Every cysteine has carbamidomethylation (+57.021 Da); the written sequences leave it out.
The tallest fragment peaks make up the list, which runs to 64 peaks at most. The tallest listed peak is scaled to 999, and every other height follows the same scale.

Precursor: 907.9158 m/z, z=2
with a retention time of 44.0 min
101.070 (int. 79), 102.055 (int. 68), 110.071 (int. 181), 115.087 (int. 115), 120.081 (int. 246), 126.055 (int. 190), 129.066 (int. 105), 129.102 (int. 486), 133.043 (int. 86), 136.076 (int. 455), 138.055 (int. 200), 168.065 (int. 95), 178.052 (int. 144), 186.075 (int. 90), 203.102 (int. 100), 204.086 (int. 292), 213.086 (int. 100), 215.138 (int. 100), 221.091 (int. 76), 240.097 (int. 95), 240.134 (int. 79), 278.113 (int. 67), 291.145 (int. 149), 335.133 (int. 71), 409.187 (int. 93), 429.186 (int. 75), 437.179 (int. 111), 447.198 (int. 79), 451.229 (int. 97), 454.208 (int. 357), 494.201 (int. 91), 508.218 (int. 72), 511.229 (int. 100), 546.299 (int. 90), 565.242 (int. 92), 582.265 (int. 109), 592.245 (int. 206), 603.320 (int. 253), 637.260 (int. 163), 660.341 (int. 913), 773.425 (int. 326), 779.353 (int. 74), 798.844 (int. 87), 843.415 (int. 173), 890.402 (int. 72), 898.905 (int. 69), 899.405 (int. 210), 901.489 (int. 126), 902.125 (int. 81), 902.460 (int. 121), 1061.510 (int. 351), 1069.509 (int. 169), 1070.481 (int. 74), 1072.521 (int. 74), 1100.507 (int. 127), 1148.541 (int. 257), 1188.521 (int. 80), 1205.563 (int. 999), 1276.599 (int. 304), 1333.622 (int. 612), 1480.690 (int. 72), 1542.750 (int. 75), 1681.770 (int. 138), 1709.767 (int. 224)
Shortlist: {"YGGGFGAGSCQLGGGRNIS": "firm, 99%"}
Formula: C75H115N25O26S; Theoretical neutral mass: 1813.8166 Da; Error: +0.3 ppm; Bond coverage: 15 of 18; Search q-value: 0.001; Source protein: Keratin, type I cytoskeletal 13 (Krt13, P08730); Location: 12-30; Order not fixed by the main ion series: Y1-G2, G15-N17
Ions assigned:
1205.56	y12
660.34	y7
1333.62	y14
136.08	imm Y
1061.51	y10
773.43	y8
1276.60	y13
1148.54	y11
603.32	y6
120.08	imm F
1709.77	b18
899.41	precursor-NH3²⁺
592.25	b7-H2O
1681.77	a18
901.49	y9
129.07	internal GA
546.30	y5
798.84	b17²⁺
133.04	imm C(cam)
1188.52	y12-NH3
101.07	imm Q
221.09	b2
1480.69	y15
335.13	b4
898.91	precursor-H2O²⁺
278.11	b3

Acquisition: This sample is of Mus musculus origin. Note that the peptides were measured with no protease digestion. Note that the instrument was Q Exactive.